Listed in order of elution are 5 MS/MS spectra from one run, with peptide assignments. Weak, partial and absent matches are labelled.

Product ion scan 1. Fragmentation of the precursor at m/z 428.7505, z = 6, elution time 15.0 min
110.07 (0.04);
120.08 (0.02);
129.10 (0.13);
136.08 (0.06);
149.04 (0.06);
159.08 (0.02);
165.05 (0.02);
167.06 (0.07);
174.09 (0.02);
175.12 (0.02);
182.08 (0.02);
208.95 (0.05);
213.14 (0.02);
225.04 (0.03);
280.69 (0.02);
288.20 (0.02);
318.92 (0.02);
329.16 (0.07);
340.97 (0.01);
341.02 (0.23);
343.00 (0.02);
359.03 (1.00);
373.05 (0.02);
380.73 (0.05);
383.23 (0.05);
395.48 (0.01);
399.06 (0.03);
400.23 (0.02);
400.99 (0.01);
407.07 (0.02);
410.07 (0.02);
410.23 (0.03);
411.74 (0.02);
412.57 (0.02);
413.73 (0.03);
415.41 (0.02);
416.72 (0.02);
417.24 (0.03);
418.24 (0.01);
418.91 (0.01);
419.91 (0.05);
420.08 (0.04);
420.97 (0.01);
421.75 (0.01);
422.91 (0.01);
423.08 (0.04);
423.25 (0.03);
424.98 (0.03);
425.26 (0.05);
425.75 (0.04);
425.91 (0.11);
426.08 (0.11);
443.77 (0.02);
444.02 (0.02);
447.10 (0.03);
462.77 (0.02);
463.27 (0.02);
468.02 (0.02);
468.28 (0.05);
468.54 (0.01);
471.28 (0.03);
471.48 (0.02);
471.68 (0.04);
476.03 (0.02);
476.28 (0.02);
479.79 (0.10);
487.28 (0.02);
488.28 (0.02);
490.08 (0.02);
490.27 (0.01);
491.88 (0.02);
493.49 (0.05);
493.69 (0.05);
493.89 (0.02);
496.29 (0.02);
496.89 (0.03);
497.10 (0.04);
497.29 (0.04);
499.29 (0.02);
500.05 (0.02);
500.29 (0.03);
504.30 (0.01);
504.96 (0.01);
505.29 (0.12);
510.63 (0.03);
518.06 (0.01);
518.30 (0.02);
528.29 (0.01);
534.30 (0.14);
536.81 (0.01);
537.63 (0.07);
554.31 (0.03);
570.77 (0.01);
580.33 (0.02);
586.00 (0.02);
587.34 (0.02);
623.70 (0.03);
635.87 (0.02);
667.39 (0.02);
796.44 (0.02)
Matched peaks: 110.07: immonium H, 136.08: immonium Y, 213.14: y3²⁺, 288.20: y2, 425.26: y3, 425.75: prec-H2O⁶⁺, 425.91: prec-NH3⁶⁺, 426.08: prec-NH3⁶⁺ iso1, 462.77: y7²⁺, 463.27: b11³⁺, 518.30: y8-NH3²⁺, 554.31: y4, 586.00: y13³⁺, 623.70: y14³⁺, 667.39: y5, 796.44: y6
Assignment: SQRQAKIQRYKQKKELEHRL
Reliability: 90%
Mods: none | Organism: Homo sapiens | Observed mass: 2566.459 Da | Stretches of unproven order: S1-K6, Q8-K11, Q12-K13, R19-L20

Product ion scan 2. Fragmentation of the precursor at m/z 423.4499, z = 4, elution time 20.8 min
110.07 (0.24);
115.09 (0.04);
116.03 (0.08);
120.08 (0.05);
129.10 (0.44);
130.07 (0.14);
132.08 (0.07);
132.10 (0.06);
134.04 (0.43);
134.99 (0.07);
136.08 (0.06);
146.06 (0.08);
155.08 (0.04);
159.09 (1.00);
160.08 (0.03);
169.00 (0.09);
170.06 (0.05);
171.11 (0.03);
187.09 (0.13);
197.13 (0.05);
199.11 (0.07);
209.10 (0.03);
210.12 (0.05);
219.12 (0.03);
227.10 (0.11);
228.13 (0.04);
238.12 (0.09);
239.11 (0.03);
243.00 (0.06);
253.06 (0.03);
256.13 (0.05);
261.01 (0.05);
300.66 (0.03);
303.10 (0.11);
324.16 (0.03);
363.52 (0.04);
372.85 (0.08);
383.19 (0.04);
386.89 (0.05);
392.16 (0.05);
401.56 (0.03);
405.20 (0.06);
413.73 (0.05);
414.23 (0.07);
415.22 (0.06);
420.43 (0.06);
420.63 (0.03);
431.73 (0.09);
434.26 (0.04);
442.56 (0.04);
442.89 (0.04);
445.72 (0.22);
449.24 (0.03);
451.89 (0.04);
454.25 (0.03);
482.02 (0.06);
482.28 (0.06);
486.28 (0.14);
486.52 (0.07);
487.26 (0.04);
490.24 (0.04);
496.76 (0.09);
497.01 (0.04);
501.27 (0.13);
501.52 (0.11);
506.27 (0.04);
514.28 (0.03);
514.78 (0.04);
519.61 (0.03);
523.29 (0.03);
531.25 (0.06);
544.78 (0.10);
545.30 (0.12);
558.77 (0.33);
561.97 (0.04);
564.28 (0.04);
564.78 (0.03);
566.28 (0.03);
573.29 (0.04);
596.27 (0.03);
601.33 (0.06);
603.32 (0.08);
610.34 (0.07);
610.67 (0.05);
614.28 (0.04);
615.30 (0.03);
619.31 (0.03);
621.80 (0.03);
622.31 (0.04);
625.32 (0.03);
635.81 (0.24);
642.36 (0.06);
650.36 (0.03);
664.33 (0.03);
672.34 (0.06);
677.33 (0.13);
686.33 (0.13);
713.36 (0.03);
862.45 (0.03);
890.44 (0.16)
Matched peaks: 110.07: immonium H, 116.03: y1-H2O, 134.04: y1, 159.09: immonium W, 238.12: PGT-H2O internal, 256.13: PGT internal, 324.16: PEP internal, 372.85: b9³⁺, 405.20: b10³⁺, 445.72: b7²⁺, 558.77: b9²⁺, 635.81: b11²⁺, 677.33: b12-H2O²⁺, 686.33: b12²⁺, 862.45: a7, 890.44: b7
Assignment: HRMEKAHPEPGTWD
Reliability: 90%
Mods: none | Organism: Homo sapiens | Observed mass: 1689.770 Da | Stretches of unproven order: H1-H7, P8-E9

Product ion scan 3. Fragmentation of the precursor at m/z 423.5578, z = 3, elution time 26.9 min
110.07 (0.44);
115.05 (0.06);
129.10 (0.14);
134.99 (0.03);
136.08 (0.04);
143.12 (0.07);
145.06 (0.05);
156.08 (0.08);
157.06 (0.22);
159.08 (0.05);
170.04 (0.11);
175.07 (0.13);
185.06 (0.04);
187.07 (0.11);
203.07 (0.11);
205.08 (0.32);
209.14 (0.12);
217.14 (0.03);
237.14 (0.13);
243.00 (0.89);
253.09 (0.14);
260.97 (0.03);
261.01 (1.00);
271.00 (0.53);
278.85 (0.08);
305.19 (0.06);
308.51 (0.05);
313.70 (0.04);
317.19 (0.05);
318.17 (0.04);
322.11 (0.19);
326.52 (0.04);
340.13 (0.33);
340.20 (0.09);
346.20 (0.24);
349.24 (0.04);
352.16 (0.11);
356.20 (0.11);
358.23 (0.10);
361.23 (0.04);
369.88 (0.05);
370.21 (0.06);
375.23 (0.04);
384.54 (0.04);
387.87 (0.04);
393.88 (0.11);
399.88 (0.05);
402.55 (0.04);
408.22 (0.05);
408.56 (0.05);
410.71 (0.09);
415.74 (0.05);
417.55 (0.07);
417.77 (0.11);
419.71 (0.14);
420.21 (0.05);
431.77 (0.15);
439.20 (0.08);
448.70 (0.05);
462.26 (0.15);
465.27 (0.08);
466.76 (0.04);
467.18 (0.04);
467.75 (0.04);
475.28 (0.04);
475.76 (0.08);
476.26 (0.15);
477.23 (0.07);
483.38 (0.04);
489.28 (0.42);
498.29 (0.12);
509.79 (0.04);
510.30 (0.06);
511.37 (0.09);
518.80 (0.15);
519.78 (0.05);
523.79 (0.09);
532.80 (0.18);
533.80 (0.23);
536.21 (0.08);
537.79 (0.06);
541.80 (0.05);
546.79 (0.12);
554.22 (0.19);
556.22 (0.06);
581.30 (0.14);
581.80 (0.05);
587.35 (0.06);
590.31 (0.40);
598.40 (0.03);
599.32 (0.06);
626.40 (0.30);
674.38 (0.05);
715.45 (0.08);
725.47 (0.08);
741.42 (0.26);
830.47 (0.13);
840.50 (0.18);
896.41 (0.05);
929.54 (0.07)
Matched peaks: 110.07: immonium H, 175.07: a2, 185.06: b2-H2O, 187.07: y2-H2O, 203.07: b2, 205.08: y2, 318.17: y3, 322.11: b3-H2O, 340.13: b3, 352.16: DHV internal, 356.20: y9³⁺, 358.23: y6²⁺, 410.71: b7-H2O²⁺, 415.74: y7²⁺, 417.55: prec-H2O³⁺, 419.71: b7²⁺, 439.20: b4, 465.27: y8²⁺, 467.75: b8-NH3²⁺, 476.26: b8²⁺, 511.37: KRIL internal, 523.79: b9-H2O²⁺, 532.80: b9²⁺, 533.80: y9²⁺, 536.21: b5-H2O, 554.22: b5, 581.30: b10-H2O²⁺, 581.80: b10-NH3²⁺, 587.35: y5, 590.31: b10²⁺, 715.45: y6, 830.47: y7, 929.54: y8
Assignment: SDHVDKRILDA
Reliability: 99%
Mods: none | Organism: Homo sapiens | Observed mass: 1267.652 Da | Stretches of unproven order: S1-D2

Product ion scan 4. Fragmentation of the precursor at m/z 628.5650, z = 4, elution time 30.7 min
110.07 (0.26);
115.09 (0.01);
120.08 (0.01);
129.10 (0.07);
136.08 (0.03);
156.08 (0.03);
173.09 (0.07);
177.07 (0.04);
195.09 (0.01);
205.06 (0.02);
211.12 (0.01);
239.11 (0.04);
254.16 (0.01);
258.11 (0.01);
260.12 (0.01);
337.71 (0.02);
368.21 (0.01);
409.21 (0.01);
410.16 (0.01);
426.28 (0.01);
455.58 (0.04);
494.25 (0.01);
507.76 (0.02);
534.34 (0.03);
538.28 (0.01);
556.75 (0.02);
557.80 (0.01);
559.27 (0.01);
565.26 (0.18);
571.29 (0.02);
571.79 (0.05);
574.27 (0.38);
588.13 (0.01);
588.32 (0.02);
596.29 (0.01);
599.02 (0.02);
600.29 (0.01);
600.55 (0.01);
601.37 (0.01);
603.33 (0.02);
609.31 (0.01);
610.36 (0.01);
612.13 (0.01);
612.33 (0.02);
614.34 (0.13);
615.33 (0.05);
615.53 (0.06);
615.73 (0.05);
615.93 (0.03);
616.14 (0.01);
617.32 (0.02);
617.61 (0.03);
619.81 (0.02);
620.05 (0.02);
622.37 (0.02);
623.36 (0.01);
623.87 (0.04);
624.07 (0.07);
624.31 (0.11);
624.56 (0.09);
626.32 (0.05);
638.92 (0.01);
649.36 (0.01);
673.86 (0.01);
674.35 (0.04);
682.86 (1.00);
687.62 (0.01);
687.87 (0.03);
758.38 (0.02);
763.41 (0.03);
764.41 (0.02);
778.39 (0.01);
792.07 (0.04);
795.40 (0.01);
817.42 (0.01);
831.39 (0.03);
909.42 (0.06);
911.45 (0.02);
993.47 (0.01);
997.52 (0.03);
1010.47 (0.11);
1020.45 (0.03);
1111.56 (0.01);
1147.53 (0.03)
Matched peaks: 110.07: immonium H, 120.08: immonium F, 136.08: immonium Y, 211.12: a2, 239.11: b2, 254.16: PR internal, 368.21: PRN internal, 409.21: b6²⁺, 455.58: y11³⁺, 507.76: b8-H2O²⁺, 534.34: y4, 565.26: b9-H2O²⁺, 574.27: b9²⁺, 624.07: prec-H2O⁴⁺, 624.31: prec-NH3⁴⁺, 624.56: prec-NH3⁴⁺ iso1, 649.36: y5, 673.86: y11-H2O²⁺, 674.35: y11-NH3²⁺, 682.86: y11²⁺, 758.38: y18³⁺, 763.41: y6, 792.07: y19³⁺, 795.40: y13-H2O²⁺, 817.42: b6, 997.52: y8, 1111.56: y9, 1147.53: b9
Assignment: HTMRYKSQDPRNPHNDRFVL
Reliability: 90%
Mods: none | Organism: Homo sapiens | Observed mass: 2510.231 Da | Stretches of unproven order: M3-K6, S7-D9, P10-R11, P13-H14, R17-L20

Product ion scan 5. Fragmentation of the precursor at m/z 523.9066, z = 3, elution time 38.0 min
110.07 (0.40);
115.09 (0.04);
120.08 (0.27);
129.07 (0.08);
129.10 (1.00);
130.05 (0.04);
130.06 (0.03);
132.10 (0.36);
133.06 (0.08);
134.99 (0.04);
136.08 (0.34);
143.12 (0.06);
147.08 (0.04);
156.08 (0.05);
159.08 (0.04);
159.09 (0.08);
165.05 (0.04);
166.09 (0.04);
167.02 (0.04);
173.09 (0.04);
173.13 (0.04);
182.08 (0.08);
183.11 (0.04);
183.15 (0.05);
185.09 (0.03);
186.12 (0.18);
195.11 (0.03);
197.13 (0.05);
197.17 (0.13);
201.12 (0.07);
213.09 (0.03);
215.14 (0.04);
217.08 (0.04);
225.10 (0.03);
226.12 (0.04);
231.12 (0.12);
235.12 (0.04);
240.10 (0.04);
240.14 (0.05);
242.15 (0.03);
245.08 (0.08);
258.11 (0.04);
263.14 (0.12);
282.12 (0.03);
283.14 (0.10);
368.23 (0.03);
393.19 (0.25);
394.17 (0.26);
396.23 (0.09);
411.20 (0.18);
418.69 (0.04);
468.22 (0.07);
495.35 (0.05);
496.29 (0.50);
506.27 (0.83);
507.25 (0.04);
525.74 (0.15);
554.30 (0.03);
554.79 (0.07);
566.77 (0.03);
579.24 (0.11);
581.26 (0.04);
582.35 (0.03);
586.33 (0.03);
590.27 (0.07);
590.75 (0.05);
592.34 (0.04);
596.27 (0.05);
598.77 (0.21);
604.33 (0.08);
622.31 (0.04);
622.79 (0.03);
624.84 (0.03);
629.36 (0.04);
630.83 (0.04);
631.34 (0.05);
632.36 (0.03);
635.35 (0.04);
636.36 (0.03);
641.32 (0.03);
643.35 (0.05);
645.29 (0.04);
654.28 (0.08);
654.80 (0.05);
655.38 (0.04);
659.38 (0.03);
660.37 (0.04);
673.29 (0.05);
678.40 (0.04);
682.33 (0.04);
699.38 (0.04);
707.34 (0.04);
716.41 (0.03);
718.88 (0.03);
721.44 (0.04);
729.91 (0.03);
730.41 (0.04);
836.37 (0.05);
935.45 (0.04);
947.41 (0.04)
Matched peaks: 132.10: y1, 263.14: y2, 418.69: b7²⁺, 468.22: b8²⁺, 525.74: b9²⁺, 579.24: b5, 581.26: b10-H2O²⁺, 590.27: b10²⁺, 596.27: y10-H2O²⁺, 645.29: b11-H2O²⁺, 654.28: b11²⁺, 707.34: b6, 836.37: b7, 935.45: b8
Assignment: GRM(ox)SMKEVDEQML
Reliability: 50%
Runners-up: GRMSM(ox)KEVDEQML, 40%
Observed mass: 1568.698 Da

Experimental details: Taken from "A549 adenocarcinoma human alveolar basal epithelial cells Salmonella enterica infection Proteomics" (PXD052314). Species in the dataset: Escherichia coli and Homo sapiens. The study asks whether proteasome-derived peptides act as antimicrobial defense peptides and how proteasome composition changes during bacterial infection. A549 lung epithelial cells were infected with Salmonella enterica for 1 or 4 hours in triplicate and analysed by whole-cell shotgun proteomics, peptidomics of proteasome-derived peptides (MAPP) and proteasome pull-down proteomics. Conditions of this sample: strain: A549; material: cells. The peptides under study were measured in the absence of a protease digestion step. MS instrument: Orbitrap Exploris 480 | fragmentation: HCD.